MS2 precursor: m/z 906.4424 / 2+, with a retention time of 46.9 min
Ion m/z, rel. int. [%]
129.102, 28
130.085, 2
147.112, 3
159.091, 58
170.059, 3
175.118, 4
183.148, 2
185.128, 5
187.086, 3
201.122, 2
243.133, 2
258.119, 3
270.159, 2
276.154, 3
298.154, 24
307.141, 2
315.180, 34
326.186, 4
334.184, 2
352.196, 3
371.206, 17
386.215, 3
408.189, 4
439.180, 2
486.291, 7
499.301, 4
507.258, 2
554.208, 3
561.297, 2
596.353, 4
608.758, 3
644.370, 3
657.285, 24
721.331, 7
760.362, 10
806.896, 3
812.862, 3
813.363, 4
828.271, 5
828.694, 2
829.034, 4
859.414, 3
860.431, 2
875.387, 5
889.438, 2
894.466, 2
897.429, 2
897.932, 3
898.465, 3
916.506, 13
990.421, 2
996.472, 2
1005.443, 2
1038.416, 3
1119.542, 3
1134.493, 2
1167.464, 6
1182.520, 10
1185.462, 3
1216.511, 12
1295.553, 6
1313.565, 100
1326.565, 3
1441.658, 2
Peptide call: LAWKPPEDDGGC(cam)PIEK
ID confidence: 90%
Formula: C80H122N20O26S; Precursor error: +7.9 ppm; Intensity explained: 71%; Bonds covered: 10 of 15; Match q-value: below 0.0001; Order taken from the database: L1-A2, P6-E7, G10-C12, P13-I14
Peak identities: {"129.102": "y1-H2O", "130.085": "y1-NH3", "147.112": "y1", "159.091": "immonium W", "185.128": "b2", "243.133": "int(IE)", "276.154": "y2", "315.180": "int(WK)", "371.206": "b3", "386.215": "int(AWK)", "439.180": "int(PPED)", "486.291": "y4", "499.301": "b4", "554.208": "int(PPEDD)", "596.353": "b5", "608.758": "y11(2+)", "657.285": "y12(2+)", "721.331": "y13(2+)", "760.362": "y7", "875.387": "y8", "897.429": "precursor-H2O(2+)", "897.932": "precursor-H2O(2+) 13C", "990.421": "y9", "1216.511": "y11", "1295.553": "y12-H2O", "1313.565": "y12", "1326.565": "b12", "1441.658": "y13"}

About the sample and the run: The sample was prepared from Nasonia vitripennis. The peptides result from digestion with trypsin. The spectra were recorded on Q Exactive HF.